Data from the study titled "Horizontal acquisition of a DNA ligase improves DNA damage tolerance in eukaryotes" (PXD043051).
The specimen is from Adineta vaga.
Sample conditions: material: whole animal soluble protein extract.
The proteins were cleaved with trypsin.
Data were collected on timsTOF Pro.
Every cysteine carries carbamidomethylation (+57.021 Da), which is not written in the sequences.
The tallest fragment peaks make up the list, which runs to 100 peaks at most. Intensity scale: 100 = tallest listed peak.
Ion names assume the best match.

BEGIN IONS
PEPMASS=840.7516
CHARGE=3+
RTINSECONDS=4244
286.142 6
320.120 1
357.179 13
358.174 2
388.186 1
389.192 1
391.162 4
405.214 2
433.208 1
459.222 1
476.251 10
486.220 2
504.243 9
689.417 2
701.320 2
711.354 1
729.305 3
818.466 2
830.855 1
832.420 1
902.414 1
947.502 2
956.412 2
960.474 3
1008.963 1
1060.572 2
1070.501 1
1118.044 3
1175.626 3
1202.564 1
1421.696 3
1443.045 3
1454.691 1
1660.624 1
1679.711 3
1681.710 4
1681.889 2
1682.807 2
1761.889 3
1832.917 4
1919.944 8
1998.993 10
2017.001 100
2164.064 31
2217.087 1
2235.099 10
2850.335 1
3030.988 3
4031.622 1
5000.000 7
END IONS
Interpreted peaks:
286.142	b3
357.179	b4
476.251	a5
486.220	internal ENEI
504.243	b5
689.417	y6
818.466	y7
947.502	y8
960.474	y17++
1060.572	y9
1118.044	y20++
1175.626	y10
1761.889	y15
1832.917	y16
1919.944	y17
1998.993	y18-H2O
2017.001	y18
2164.064	y19
2217.087	y20-H2O
2235.099	y20
ID: GDIAFPSATENEIDIEEAKELTK, almost certain, 99%
PTMs: none
Molecular formula: C109H174N26O42
Calculated mass: 2519.2279 Da
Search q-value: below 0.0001
Residues whose order the peaks leave open: G1-I3, T9-I13, A18-K23